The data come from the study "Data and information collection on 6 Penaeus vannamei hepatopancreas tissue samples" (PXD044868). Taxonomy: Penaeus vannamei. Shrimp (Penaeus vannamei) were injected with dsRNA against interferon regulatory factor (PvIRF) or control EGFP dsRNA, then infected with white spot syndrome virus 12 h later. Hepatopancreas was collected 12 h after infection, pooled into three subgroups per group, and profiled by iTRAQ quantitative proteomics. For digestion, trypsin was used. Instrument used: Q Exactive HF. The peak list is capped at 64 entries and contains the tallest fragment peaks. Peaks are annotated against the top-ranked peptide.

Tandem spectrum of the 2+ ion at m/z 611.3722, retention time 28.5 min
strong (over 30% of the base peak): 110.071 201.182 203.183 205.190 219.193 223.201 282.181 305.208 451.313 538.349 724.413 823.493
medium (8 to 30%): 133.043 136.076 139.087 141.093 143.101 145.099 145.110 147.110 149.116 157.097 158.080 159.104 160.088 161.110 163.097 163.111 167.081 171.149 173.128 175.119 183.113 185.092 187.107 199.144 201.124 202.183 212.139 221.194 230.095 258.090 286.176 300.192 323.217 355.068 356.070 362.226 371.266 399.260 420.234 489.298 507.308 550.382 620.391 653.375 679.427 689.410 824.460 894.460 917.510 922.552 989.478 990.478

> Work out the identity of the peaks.
451.313 y1 +K[iTRAQ8plex], 538.349 y2 +S, 653.375 y3 +D, 724.413 y4 +A, 922.552 y6 +VV, 201.124 b2 +IS, 300.192 b3 +V, 399.260 b4 +V, 183.113 b2-H2O, 282.181 b3-H2O, 173.128 a2, 371.266 a4, 286.176 internal-SVV

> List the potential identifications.
ISVVVADSK[iTRAQ8plex]
Chance of being right: 99%

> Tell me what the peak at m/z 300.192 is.
m/z: 300.192 | Ion: b3 | Description: the first 3 residues (ISV), charge 1+

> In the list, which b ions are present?
b2, b3 and b4.

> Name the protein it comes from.
Lethal(2) giant larvae protein-like protein (C7M84_014746, A0A3R7LXJ7), residues 65 to 73.

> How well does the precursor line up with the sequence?
The error is +1.3 ppm relative to the theoretical m/z of 611.3714.